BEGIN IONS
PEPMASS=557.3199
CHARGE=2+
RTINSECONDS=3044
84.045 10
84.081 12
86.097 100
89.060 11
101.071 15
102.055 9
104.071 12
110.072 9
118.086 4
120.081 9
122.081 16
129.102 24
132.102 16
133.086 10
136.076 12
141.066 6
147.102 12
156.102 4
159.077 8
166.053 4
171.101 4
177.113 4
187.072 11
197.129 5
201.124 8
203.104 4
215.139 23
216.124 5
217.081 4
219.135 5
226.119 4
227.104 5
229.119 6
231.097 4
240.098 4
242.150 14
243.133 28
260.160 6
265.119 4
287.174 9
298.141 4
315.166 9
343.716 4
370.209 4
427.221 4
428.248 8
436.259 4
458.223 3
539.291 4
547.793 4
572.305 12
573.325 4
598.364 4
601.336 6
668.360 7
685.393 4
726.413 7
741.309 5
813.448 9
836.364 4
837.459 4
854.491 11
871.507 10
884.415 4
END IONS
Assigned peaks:
m/z 132.102: y1 +L
m/z 260.160: y2 +Q
m/z 871.507: y7
m/z 436.259: y7(2+)
m/z 243.133: b2 +LE
m/z 598.364: b5 +NKL
m/z 726.413: b6 +Q
m/z 242.150: y2-18
m/z 370.209: y3-18
m/z 837.459: b7-17
m/z 215.139: a2
m/z 84.045: imm. E-18
m/z 84.081: imm. K-17
m/z 86.097: imm. L/I
m/z 101.071: imm. Q
m/z 102.055: imm. E
Candidate sequences:
- LENKLQQQL [95%]
Modified residues: none
Intensity explained: 45%
From protein: Early endosome antigen 1 (EEA1, Q15075)
Organism: Homo sapiens
Observed mass: 1112.625 Da

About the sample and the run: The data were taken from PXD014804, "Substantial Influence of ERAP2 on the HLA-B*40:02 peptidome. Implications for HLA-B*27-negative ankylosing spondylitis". The specimen is from Homo sapiens. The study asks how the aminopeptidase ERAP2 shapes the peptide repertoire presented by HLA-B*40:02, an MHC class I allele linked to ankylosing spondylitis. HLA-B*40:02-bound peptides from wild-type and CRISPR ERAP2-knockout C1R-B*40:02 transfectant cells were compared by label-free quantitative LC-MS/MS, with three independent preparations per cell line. Sample conditions: strain: HMy2.C1R transfected with HLA-B*40:02; material: B lymphoblastoid cells; extract: HLA class I-bound peptides (W6/32 immunoaffinity, acid elution). Undigested sample; no protease applied. Acquired on Q Exactive with HCD.